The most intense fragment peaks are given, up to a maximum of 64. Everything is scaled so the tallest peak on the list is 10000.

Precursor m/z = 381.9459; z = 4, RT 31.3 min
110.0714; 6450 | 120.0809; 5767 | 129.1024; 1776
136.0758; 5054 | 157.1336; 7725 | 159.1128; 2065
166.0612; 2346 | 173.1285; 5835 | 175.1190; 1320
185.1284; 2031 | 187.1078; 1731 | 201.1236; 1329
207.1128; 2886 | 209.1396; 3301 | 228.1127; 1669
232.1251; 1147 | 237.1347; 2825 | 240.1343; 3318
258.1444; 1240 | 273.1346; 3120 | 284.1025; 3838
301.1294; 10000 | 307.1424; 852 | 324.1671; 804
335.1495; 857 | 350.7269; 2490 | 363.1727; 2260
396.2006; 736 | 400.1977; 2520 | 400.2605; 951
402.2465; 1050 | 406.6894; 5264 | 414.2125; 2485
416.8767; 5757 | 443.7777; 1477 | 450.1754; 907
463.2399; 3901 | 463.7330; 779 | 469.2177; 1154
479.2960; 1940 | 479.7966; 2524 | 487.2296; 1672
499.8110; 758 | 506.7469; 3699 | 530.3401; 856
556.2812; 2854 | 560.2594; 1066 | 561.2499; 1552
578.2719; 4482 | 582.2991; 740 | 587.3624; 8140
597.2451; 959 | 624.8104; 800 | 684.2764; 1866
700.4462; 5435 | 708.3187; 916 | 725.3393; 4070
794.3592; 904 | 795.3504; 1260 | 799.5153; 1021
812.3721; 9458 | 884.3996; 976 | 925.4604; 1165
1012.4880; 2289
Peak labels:
- imm H, 110.0714
- imm F, 120.0809
- y1-H2O, 129.1024
- imm Y, 136.0758
- VS-CO internal, 159.1128
- SI-CO internal, 173.1285
- VS internal, 187.1078
- SI internal, 201.1236
- HV-CO internal, 209.1396
- y3++, 232.1251
- HV internal, 237.1347
- YH-CO internal, 273.1346
- YH internal, 301.1294
- y2, 307.1424
- HVS internal, 324.1671
- y5++, 363.1727
- b3-H2O, 396.2006
- YHV internal, 400.1977
- y6++, 406.6894
- b3, 414.2125
- y10+++, 416.8767
- y3, 463.2399
- YHVS internal, 487.2296
- y8++, 506.7469
- y9++, 556.2812
- y4-H2O, 560.2594
- y4-NH3, 561.2499
- y4, 578.2719
- b5-H2O, 582.2991
- y10++, 624.8104
- y5-NH3, 708.3187
- y5, 725.3393
- y6-H2O, 794.3592
- y6-NH3, 795.3504
- y6, 812.3721
- y7, 925.4604
- y8, 1012.4880
Possible identities: {"LYHVSISFDRC[+57.0215]K": 0.99}
Mass error: -0.6 ppm
Explained intensity: 65%
Bond coverage: 9 of 11
Residues whose order the peaks leave open: L1-Y2, C11-K12

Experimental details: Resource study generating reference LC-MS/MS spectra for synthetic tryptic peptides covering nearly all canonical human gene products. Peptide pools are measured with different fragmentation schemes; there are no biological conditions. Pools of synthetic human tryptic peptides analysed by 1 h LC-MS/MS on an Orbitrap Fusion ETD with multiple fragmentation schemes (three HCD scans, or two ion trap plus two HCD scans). The peptide ions were fragmented by HCD. Source: synthetic peptides.